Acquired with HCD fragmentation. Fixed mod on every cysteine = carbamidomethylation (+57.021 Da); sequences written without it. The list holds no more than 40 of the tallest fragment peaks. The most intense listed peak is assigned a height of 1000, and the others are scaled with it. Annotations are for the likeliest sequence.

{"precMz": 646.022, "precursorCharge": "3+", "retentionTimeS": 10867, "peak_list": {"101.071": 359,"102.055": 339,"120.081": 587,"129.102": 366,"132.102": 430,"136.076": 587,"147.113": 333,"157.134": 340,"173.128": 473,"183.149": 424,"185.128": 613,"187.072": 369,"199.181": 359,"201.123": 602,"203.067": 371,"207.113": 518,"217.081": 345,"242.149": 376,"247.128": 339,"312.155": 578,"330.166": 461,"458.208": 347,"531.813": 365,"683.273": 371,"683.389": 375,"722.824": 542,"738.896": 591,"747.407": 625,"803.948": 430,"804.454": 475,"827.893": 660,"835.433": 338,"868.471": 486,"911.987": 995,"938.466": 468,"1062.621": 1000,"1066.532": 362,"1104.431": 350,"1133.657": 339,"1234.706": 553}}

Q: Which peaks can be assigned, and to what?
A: {"imm Q": 101.07, "imm E": 102.06, "y1-H2O": 129.10, "imm Y": 136.08, "y1": 147.11, "a2": 173.13, "b2": 201.12, "internal-SE": 217.08, "internal-IQ": 242.15, "b3-H2O": 312.16, "b3": 330.17, "y9^2": 531.81, "y13-NH3^2": 738.90, "y13^2": 747.41, "y14^2": 803.95, "y14^2 M+1": 804.45, "y15^2": 868.47, "y16^2": 911.99, "y9": 1062.62, "y10": 1133.66, "y11": 1234.71}

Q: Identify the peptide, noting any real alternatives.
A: ISEIQMTAPLKLTYAEK - high

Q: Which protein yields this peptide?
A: Dystonin (DST, Q03001), residues 660 to 676.

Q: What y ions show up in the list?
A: y1, y9, y10, y11, y13, y14, y15 and y16.

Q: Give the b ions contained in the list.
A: b2 and b3.